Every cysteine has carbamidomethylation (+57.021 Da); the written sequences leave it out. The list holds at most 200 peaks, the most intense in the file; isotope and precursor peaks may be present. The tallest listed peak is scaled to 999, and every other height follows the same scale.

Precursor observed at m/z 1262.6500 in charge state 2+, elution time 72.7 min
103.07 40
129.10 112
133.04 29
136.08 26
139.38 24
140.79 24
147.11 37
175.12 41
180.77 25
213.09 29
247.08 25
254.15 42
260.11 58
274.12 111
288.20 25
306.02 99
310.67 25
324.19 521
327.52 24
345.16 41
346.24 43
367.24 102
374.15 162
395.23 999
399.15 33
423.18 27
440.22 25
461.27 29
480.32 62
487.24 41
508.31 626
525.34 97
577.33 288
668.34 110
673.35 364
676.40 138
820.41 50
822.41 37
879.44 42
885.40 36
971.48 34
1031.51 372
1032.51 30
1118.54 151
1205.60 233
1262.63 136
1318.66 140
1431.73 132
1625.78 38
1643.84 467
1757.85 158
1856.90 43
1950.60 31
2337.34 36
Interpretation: [Gln->pyro-Glu]-QVLALCVNPDLLSSPNFPDDAKK
Est. probability: 90%
Modifications: cyclisation to pyroglutamate on the N-terminus | Molecular formula: C112H178N28O36S | Calculated monoisotopic mass: 2523.2679 Da | Error: +6.9 ppm | Matched intensity: 80% | From protein: Alanine aminotransferase 1 (GPT, P24298) | Protein positions: 84-106 | Organism: Homo sapiens | Neutral mass: 2523.285 Da | Order taken from the database: Q1-L3, P9-D10, P15-N16, P18-D19, A21-K22
Explained peaks: 129.10: y1-H2O; 133.04: Imm-C(cam); 147.11: y1; 213.09: int. PD; 260.11: int. CV; 274.12: int. LC; 324.19: b3; 345.16: int. ALC; 346.24: y3; 367.24: a4; 374.15: int. CVN; 395.23: b4; 399.15: int. PDDA; 461.27: y4; 480.32: a5; 508.31: b5; 668.34: b6; 673.35: y6; 820.41: y7; 822.41: y15++; 879.44: y16++; 1031.51: y9; 1032.51: y9 isotope; 1118.54: y10; 1205.60: y11; 1318.66: y12; 1431.73: y13; 1625.78: y15-H2O; 1643.84: y15; 1757.85: y16; 1856.90: y17

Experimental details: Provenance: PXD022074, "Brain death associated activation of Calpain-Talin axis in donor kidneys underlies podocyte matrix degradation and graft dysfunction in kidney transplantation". In terms of species, the sample is from Homo sapiens. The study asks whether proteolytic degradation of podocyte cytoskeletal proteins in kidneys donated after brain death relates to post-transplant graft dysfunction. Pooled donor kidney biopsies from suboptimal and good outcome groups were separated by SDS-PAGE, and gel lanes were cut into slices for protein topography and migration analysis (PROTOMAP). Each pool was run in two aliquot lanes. Recorded for this sample: run type: fraction series; material: kidney cortex biopsy, pooled; fraction: gel slice 13. Digestion was done with trypsin. Instrument for these spectra: Q Exactive HF.